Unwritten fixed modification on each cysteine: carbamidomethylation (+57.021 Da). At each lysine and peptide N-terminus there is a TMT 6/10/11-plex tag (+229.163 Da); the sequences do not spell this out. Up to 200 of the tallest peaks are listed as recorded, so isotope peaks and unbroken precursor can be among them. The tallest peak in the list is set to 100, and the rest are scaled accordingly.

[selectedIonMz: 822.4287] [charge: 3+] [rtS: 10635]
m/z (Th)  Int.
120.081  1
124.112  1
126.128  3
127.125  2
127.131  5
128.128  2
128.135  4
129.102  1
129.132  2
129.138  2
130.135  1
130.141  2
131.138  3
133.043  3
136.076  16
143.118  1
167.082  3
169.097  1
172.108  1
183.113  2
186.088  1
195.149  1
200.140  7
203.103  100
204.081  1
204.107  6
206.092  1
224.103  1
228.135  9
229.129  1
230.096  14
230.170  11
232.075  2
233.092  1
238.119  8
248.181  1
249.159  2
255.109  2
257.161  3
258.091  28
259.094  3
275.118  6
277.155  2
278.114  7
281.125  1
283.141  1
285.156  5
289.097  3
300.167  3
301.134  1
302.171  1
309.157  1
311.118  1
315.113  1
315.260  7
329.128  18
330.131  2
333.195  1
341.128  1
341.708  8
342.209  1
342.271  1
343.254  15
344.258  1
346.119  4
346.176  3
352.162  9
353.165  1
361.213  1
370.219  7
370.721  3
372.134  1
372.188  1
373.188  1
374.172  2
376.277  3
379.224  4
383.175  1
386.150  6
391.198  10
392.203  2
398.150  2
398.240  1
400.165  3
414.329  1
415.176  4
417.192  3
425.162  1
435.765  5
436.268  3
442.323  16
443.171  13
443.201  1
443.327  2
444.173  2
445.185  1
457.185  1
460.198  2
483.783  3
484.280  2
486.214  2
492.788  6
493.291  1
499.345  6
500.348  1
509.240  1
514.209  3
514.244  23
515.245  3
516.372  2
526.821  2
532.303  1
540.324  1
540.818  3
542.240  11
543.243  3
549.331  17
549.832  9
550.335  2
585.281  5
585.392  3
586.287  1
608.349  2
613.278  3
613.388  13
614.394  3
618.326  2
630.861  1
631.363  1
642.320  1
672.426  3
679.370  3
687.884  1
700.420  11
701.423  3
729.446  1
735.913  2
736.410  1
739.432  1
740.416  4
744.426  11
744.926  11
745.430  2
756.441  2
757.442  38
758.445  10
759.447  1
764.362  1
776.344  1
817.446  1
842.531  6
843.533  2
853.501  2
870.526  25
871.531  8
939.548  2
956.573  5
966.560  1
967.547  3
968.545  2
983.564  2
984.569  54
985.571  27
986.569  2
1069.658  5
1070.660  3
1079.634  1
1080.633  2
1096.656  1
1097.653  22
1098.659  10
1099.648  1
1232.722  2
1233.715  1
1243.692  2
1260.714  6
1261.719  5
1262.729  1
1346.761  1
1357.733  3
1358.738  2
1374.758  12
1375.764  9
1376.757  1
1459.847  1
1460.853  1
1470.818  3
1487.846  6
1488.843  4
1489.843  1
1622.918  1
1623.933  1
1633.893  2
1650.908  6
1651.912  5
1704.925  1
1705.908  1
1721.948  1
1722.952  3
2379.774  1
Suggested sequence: IVGNSGLNIYNLYAPCAGGVPS
Probability: 0.99
Lower-ranked matches: none found
Mods: only the fixed ones
Elemental formula: C107[13C]4H174N27[15N]O33S
Monoisotopic mass: 2464.2623 Da
Precursor error: +0.8 ppm
Share of listed intensity explained: 74%
Bond coverage: 16 of 21
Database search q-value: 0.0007
Taxon: Homo sapiens
Neutral mass: 2464.264 Da
Peptide ends: one end was not made by the enzyme
Stretches of unproven order: P15-G19, P21-S22
Annotation: 203.103 = y2 | 984.569 = b8 | 757.442 = b6 | 258.091 = PC internal | 985.571 = b8 13C | 870.526 = b7 | 1097.653 = b9 | 329.128 = APC internal | 442.323 = b2 | 136.076 = Imm-Y | 343.254 = b1 | 230.096 = PC-CO internal | 443.171 = PCAGG internal | 613.388 = b4 | 1374.758 = b11 | 542.240 = PCAGGV internal | 700.420 = b5 | 230.170 = tag ion | 391.198 = NIY internal | 1098.659 = b9 13C | 758.445 = b6 13C | 1375.764 = b11 13C | 228.135 = LN internal | 871.531 = b7 13C | 278.114 = YN internal | 315.260 = a1 | 200.140 = LN-CO internal | 842.531 = a7 | 386.150 = PCAG internal | 1260.714 = b10 | 1650.908 = b13 | 1487.846 = b12 | 204.107 = y2 13C | 499.345 = b3 | 285.156 = GLN internal | 127.131 = tag reporter | 1651.912 = b13 13C | 1261.719 = b10 13C | 956.573 = a8 | 1069.658 = a9 | 1488.843 = b12 13C | 346.119 = CAGG internal | 128.135 = tag reporter | 740.416 = b6-NH3 | 967.547 = b8-NH3 | 133.043 = Imm-C(cam) | 614.394 = b4 13C | 259.094 = PC internal 13C | 701.423 = b5 13C | 1470.818 = b12-NH3 | 1070.660 = a9 13C | 1357.733 = b11-NH3 | 543.243 = PCAGGV internal 13C | 289.097 = CAG internal | 672.426 = a5 | 126.128 = tag reporter | 585.392 = a4 | 400.165 = APCA internal | 131.138 = tag reporter | 249.159 = IY-CO internal | 986.569 = b8 13C2 | 853.501 = b7-NH3 | 129.132 = tag reporter | 232.075 = CA internal | 277.155 = IY internal | 1080.633 = b9-NH3 | 1232.722 = a10 | 127.125 = tag reporter | 330.131 = APC internal 13C | 129.138 = tag reporter | 1633.893 = b13-NH3 | 843.533 = a7 13C | 130.141 = tag reporter | 444.173 = PCAGG internal 13C | 968.545 = b8-NH3 13C | 1358.738 = b11-NH3 13C | 1243.692 = b10-NH3 | 128.128 = tag reporter | 392.203 = NIY internal 13C | 443.327 = b2 13C | 1376.757 = b11 13C2 | 739.432 = b6-H2O | 1623.933 = a13 13C | 1721.948 = b14 | 1233.715 = a10 13C | 500.348 = b3 13C | 1704.925 = b14-NH3 | 1622.918 = a13 | 204.081 = CA-CO internal | 130.135 = tag reporter | 1079.634 = b9-H2O | 729.446 = a6 | 1346.761 = a11 | 169.097 = AP internal | 1489.843 = b12 13C2 | 1262.729 = b10 13C2 | 1460.853 = a12 13C | 372.188 = NSGL internal | 302.171 = y3 | 414.329 = a2 | 759.447 = b6 13C2 | 186.088 = AGG internal | 966.560 = b8-H2O | 344.258 = b1 13C | 398.240 = GLNI internal | 1459.847 = a12

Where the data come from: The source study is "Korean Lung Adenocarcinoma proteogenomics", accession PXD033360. The sample material stems from Homo sapiens. Digestion protease: trypsin. The measurements used Q Exactive as the mass spectrometer and HCD for fragmentation.